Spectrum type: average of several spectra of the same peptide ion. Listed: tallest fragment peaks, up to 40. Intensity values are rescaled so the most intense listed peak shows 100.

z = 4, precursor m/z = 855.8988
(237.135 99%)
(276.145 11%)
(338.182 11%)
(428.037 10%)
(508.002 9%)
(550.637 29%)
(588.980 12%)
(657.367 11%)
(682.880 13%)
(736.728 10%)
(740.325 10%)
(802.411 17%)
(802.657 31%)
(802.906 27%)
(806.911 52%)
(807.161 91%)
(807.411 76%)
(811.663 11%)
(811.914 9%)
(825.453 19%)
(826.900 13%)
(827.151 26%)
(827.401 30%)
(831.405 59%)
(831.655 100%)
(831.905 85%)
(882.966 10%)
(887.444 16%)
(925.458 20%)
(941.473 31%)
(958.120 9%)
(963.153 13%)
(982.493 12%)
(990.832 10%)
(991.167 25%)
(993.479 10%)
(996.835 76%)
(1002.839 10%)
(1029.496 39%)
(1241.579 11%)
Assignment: HVTLNGS(ph)EES(ph)IITDDERPFVAHRPSAVQR
Certainty: 25%
Close rivals: HVTLNGS(ph)EESIIT(ph)DDERPFVAHRPSAVQR - 15%; HVTLNGSEES(ph)IIT(ph)DDERPFVAHRPSAVQR - 5%; another sequence or form - 55%
Same sequence; the site is what is uncertain.
Peak identities (first sequence):
657.367 → y6
682.880 → y12++
825.453 → y14++
550.637 → y14+++
882.966 → y15++
588.980 → y15+++
237.135 → b2
338.182 → b3
982.493 → y17-NH3++
831.405 → precursor-H3PO4++++
831.655 → precursor-H3PO4++++ isotope
831.905 → precursor-H3PO4++++ 2nd isotope

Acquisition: Species sampled: Escherichia coli. Peptide fragmentation: HCD.